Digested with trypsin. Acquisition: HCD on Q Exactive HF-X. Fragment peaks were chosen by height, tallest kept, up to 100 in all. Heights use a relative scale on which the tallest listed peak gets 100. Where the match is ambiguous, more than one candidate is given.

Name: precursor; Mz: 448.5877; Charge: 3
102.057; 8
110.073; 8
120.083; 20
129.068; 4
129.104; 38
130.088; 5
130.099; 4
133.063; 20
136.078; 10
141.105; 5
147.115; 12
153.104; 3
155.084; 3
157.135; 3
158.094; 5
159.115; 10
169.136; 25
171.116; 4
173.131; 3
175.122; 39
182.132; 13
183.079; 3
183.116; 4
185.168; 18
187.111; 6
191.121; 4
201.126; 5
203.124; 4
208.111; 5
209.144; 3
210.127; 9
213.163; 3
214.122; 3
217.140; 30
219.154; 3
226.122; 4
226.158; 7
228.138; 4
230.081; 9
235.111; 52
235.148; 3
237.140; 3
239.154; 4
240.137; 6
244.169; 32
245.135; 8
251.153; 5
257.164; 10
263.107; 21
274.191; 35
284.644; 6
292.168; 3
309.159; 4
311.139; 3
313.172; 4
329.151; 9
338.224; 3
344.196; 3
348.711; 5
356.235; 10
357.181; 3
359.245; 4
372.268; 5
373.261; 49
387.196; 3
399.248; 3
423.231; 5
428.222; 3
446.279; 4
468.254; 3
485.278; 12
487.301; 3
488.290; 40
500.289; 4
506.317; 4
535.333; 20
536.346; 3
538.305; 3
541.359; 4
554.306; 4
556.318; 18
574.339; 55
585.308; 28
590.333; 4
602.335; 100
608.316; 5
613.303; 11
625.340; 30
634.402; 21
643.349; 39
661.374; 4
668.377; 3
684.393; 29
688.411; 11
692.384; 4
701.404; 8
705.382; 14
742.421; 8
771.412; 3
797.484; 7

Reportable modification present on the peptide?
None to report.

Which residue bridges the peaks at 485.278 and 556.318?
Between the peaks lies a gap of 71.040, matching alanine (A), for which the residue mass is 71.037.

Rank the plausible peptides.
KQVEASVNDVVR, probability 0.99

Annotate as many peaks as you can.
immonium E 102.06, b2-H2O++ 120.08, y1-NH3 158.09, y1 175.12, b2-H2O 239.15, b2-NH3 240.14, b2 257.16, y2 274.19, b6-H2O++ 313.17, internal VND 329.15, b3-H2O 338.22, b3 356.24, internal QVE 357.18, y3 373.26, internal VEAS 387.20, internal QVEA 428.22, b4-NH3 468.25, b4 485.28, y4 488.29, b5-H2O 538.31, b5 556.32, y5-NH3 585.31, y5 602.34, b6-H2O 625.34, b6 643.35, y6 701.40, b7 742.42, y7-NH3 771.41

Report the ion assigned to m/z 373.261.
That peak, m/z 373.261, is y3: the last 3 residues (VVR), charge 1+.

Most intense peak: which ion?
The peak at m/z 602.335 comes from y5, that is, the last 5 residues (NDVVR), charge 1+.